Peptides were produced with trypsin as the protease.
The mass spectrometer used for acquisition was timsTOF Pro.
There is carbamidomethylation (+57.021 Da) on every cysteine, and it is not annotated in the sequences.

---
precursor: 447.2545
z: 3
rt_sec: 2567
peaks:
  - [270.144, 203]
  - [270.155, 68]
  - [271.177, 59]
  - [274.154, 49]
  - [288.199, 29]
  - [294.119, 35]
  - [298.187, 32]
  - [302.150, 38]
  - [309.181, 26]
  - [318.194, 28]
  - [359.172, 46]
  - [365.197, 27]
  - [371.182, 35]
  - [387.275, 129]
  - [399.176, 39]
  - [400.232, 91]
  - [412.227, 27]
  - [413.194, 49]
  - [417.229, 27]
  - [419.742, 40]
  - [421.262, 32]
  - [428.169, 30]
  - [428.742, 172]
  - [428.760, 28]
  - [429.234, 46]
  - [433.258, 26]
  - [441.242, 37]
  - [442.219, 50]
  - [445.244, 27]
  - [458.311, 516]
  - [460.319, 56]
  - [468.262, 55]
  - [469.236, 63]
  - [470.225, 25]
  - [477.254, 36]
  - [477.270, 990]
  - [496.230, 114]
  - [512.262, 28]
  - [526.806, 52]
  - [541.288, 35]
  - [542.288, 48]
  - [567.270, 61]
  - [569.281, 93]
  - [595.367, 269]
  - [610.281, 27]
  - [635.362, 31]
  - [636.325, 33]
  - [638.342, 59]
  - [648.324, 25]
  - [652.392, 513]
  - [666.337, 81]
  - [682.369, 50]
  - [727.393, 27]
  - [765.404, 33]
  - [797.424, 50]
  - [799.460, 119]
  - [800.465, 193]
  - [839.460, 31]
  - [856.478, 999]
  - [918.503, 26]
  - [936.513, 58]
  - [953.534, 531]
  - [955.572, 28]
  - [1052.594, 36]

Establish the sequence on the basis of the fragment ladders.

Charge 3+ and m/z 447.2545 put the neutral mass of the precursor at 1338.742 Da.

We read the y series from the C-terminus, starting from water plus a proton (19.018):
y2 288.199: +269.181 = a gap that could be L/I + R
y3 387.275: +99.076 = V
y4 458.311: +71.036 = A
y5 595.367: +137.056 = H
y6 652.392: +57.025 = G
y7 799.460: +147.068 = F
y8 856.478: +57.018 = G
y9 953.534: +97.056 = P
y10 1052.594: +99.060 = V
From the final y ion to the whole peptide (MH+): 287.15 = a gap that could be M + R

Result: (287.15 Da)VPGFGHAV(269.181 Da), incomplete where a mass is shown.

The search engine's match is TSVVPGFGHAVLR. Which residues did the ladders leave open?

The gap of 287.15 is TSV, calculated 287.148.
The gap of 269.181 is LR, calculated 269.185.
The whole peptide comes to 1338.741 Da, against 1338.742 measured.

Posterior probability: 99%
What each peak is: 856.48 y8 | 477.27 y9 2+ | 953.53 y9 | 458.31 y4 | 652.39 y6 | 595.37 y5 | 270.14 b3-H2O | 428.74 y8 2+ | 387.28 y3 | 799.46 y7 | 496.23 internal PGFGH | 400.23 y7 2+ | 567.27 internal PGFGHA | 271.18 y2-NH3 | 936.51 y9-NH3 | 526.81 y10 2+ | 413.19 internal FGHA | 359.17 internal PGFG | 399.18 internal GFGH | 302.15 internal PGF | 1052.59 y10 | 477.25 b10 2+ | 541.29 b6 | 298.19 y5 2+ | 839.46 y8-NH3 | 635.36 y6-NH3 | 288.20 y2